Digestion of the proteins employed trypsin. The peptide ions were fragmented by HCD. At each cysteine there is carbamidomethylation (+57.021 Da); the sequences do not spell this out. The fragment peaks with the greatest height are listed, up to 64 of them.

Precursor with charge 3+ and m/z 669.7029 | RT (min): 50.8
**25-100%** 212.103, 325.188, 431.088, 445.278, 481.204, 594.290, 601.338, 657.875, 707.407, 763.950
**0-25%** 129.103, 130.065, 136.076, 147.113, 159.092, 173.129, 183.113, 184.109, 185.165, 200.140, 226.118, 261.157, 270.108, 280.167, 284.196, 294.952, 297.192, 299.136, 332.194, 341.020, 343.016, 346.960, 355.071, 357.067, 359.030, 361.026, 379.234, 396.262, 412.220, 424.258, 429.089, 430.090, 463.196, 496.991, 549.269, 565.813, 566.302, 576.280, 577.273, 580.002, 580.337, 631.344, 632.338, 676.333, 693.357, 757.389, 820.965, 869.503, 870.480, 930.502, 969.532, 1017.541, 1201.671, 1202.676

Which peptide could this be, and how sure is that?
(pyro)-QASPNIVIALSGNKADLANK
Estimated confidence: 99%
Competing matches: n/a

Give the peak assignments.
y1-H2O at 129.103; y1 at 147.113; internal PN-CO at 184.109; internal KA at 200.140; internal PN at 212.103; y2 at 261.157; b3 at 270.108; internal VIA at 284.196; internal SPN at 299.136; internal PNI at 325.188; y3 at 332.194; internal SPNI at 412.220; internal PNIV at 424.258; y4 at 445.278; b5-H2O at 463.196; b5 at 481.204; y11++ at 565.813; b6-H2O at 576.280; y17+++ at 580.002; y17+++ 13C at 580.337; b6 at 594.290; y12++ at 601.338; y6 at 631.344; y13++ at 657.875; b7-NH3 at 676.333; b7 at 693.357; y14++ at 707.407; y15++ at 763.950; y16++ at 820.965; y17++ at 869.503; y9 at 930.502; y10 at 1017.541